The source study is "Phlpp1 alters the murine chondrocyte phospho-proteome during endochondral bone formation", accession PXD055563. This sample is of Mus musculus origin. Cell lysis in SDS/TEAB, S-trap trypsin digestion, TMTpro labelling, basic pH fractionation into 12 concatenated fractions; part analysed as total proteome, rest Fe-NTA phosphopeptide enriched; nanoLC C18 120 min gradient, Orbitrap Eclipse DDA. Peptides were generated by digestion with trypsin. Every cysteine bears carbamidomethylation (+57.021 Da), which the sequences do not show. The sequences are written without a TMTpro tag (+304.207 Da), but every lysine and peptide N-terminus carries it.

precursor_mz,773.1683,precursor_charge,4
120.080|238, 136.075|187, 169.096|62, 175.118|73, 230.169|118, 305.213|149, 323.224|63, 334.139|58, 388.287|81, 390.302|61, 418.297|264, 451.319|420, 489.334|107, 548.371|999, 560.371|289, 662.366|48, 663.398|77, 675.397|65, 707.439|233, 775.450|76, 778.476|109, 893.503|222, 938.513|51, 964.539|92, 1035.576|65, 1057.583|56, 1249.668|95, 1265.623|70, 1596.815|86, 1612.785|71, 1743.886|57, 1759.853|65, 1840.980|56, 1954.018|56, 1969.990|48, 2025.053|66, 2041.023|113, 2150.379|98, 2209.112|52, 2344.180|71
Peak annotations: 548.371 is y2; 451.319 is y1; 560.371 is b3; 418.297 is b1; 120.080 is imm. F; 707.439 is b4; 893.503 is b6; 136.075 is imm. Y; 305.213 is whole tag; 2041.023 is b17; 778.476 is b5; 489.334 is b2; 1249.668 is b10; 964.539 is b7; 1612.785 is b13; 1759.853 is b14; 1035.576 is b8; 169.096 is AP internal; 390.302 is a1; 334.139 is FAD internal; 1840.980 is y14; 2209.112 is b19; 1969.990 is b16
Candidates, best first:
- IAAFADAAVDPIDFPLAPAYAVPK with a calcium ion in place of two protons (+37.947 Da) (unlocalised) - good, 90%
Protein's organism: Mus musculus
Observed mass: 3088.644 Da